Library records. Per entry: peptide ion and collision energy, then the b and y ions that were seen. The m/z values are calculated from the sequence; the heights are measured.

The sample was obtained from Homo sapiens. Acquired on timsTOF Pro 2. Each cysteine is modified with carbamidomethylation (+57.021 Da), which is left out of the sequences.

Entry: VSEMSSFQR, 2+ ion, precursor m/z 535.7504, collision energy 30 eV
303.178 | 10 y2+; 316.150 | 52 b3+; 447.191 | 26 b4+
450.246 | 40 y3+; 534.223 | 46 b5+; 537.278 | 40 y4+
624.310 | 100 y5+; 755.350 | 27 y6+; 884.393 | 11 y7+
971.425 | 55 y8+

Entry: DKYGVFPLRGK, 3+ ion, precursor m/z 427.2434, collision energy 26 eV
244.129 | 23 b2+; 285.690 | 23 y5++; 360.235 | 24 y3+
407.193 | 40 b3+; 464.214 | 12 b4+; 473.319 | 55 y4+
563.282 | 13 b5+; 570.372 | 100 y5+; 710.351 | 11 b6+
717.441 | 5 y6+; 816.509 | 25 y7+; 873.531 | 13 y8+

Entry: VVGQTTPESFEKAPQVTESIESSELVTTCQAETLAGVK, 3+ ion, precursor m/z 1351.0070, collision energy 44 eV
788.451 | 39 y8+; 1076.541 | 32 y10+; 1129.563 | 100 b21++
1177.588 | 14 y11+; 1278.636 | 55 y12+; 1303.653 | 18 b12+
1387.193 | 45 b26++; 1437.716 | 15 b27++; 1438.732 | 32 y27++
1667.803 | 14 b31++

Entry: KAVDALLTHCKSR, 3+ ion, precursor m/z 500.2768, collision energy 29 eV
390.246 | 69 y3+; 451.237 | 49 y7++; 485.272 | 39 b5+
507.779 | 57 y8++; 550.277 | 100 y4+; 598.356 | 75 b6+
788.383 | 66 y6+; 901.467 | 21 y7+; 1200.615 | 90 y10+

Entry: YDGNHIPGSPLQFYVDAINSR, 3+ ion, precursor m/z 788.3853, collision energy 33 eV
262.151 | 71 y2+; 279.098 | 44 b2+; 376.194 | 22 y3+
387.709 | 50 y7++; 450.162 | 17 b4+; 469.241 | 22 y8++
471.209 | 100 b9++; 489.278 | 10 y4+; 519.736 | 27 b10++
542.775 | 22 y9++; 560.315 | 79 y5+; 576.278 | 53 b11++
587.221 | 22 b5+; 606.804 | 20 y10++; 640.307 | 55 b12++
675.342 | 57 y6+; 700.305 | 38 b6+; 711.872 | 37 y12++
713.841 | 19 b13++; 774.410 | 46 y7+; 795.373 | 18 b14++
832.426 | 52 y15++; 854.379 | 20 b8+; 937.474 | 33 y8+
941.411 | 25 b9+; 1038.464 | 21 b10+; 1043.029 | 9 y19++
1084.542 | 49 y9+; 1151.548 | 9 b11+; 1212.601 | 30 y10+
1279.607 | 20 b12+; 1325.685 | 21 y11+; 1422.738 | 30 y12+
1426.675 | 26 b13+; 1663.844 | 17 y15+

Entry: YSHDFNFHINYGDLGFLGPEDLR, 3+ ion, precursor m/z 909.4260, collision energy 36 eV
288.203 | 12 y2+; 315.166 | 40 y5++; 388.162 | 31 b3+
403.230 | 32 y3+; 524.717 | 100 b8++; 581.259 | 90 b9++
629.325 | 69 y5+; 638.281 | 42 b10++; 650.257 | 64 b5+
686.347 | 96 y6+; 719.812 | 30 b11++; 726.362 | 52 y13++
799.431 | 40 y7+; 805.837 | 54 b13++; 862.379 | 50 b14++
890.889 | 81 b15++; 908.455 | 25 y16++; 911.368 | 12 b7+
946.499 | 30 y8+; 964.424 | 82 b16++; 981.989 | 44 y17++
1003.521 | 44 y9+; 1020.966 | 56 b17++; 1048.427 | 42 b8+
1049.476 | 40 b18++; 1112.545 | 35 y19++; 1116.605 | 27 y10+
1162.524 | 12 b20++; 1170.058 | 14 y20++; 1220.037 | 13 b21++
1238.588 | 60 y21++; 1282.104 | 29 y22++; 1288.653 | 32 y12+
1565.759 | 51 y14+

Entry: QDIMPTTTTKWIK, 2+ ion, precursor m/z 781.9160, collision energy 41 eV
574.371 | 100 y4+; 686.318 | 54 b6+; 776.466 | 77 y6+
787.365 | 40 b7+; 877.514 | 40 y7+; 888.413 | 54 b8+
989.461 | 77 b9+

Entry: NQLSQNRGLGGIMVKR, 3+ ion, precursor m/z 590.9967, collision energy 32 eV
356.193 | 19 b3+; 380.729 | 23 y7++; 402.282 | 26 y3+
506.270 | 15 b9++; 533.323 | 19 y4+; 563.292 | 20 b11++
571.283 | 12 b5+; 600.853 | 18 y11++; 619.834 | 29 b12++
646.407 | 5 y5+; 664.883 | 41 y12++; 703.428 | 20 y6+
708.399 | 100 y13++; 760.450 | 29 y7+; 764.941 | 26 y14++
828.970 | 5 y15++; 873.534 | 11 y8+; 898.449 | 12 b8+
930.555 | 5 y9+; 1125.576 | 10 b11+

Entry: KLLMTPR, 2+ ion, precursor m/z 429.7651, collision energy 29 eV
272.172 | 28 y2+; 373.219 | 30 y3+; 486.311 | 4 b4+
504.260 | 36 y4+; 617.344 | 100 y5+; 730.428 | 43 y6+

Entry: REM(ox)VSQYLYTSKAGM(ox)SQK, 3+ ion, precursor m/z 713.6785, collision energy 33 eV
455.708 | 63 b7++; 477.240 | 64 y9++; 512.250 | 100 b8++
558.771 | 78 y10++; 566.260 | 92 y5+; 787.388 | 53 b13++
910.409 | 37 b7+; 953.472 | 30 y9+; 1023.493 | 13 b8+
1116.535 | 30 y10+; 1186.556 | 13 b9+; 1229.620 | 36 y11+

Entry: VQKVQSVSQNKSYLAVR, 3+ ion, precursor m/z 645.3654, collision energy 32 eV
228.134 | 13 b2+; 345.224 | 18 y3+; 356.229 | 54 b3+
458.309 | 13 y4+; 475.775 | 50 y8++; 583.320 | 78 y10++
583.356 | 29 b5+; 621.372 | 47 y5+; 632.854 | 94 y11++
676.370 | 79 y12++; 708.404 | 100 y6+; 740.399 | 87 y13++
789.934 | 90 y14++; 836.499 | 36 y7+; 853.981 | 29 y15++
880.489 | 14 b16++; 918.010 | 42 y16++; 1098.590 | 14 b10+
1351.733 | 13 y12+